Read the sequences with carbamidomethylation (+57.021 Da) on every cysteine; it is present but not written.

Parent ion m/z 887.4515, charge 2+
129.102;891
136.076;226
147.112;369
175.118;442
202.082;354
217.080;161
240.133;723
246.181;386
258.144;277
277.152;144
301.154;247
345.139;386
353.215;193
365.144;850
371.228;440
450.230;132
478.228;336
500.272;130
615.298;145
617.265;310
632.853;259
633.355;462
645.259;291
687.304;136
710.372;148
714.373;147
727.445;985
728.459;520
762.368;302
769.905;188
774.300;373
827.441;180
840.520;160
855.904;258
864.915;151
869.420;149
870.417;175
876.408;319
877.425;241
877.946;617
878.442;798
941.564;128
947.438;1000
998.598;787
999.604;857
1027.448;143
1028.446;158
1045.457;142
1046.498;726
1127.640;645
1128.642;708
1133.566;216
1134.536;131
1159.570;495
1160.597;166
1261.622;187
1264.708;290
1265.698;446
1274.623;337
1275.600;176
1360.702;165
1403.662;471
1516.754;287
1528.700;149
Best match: EKIEDLVANGTNEDVK
P(correct): 0.99
Mods: none
Share of listed intensity explained: 38%
Bonds covered: 10 of 15
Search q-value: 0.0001
Order taken from the database: E1-K2, G10-D14
Marked peaks: 947.438 y9, 129.102 y1-H2O, 878.442 precursor-H2O(2+), 1046.498 y10, 240.133 b2-H2O, 1403.662 y13, 371.228 b3, 246.181 y2, 345.139 internal TNE, 147.112 y1, 1274.623 y12, 876.408 y8, 762.368 y7, 1516.754 y14, 258.144 b2, 353.215 b3-H2O, 827.441 b7, 1528.700 b14, 710.372 b6-H2O, 615.298 b5, 500.272 b4

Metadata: Digestion protease: trypsin.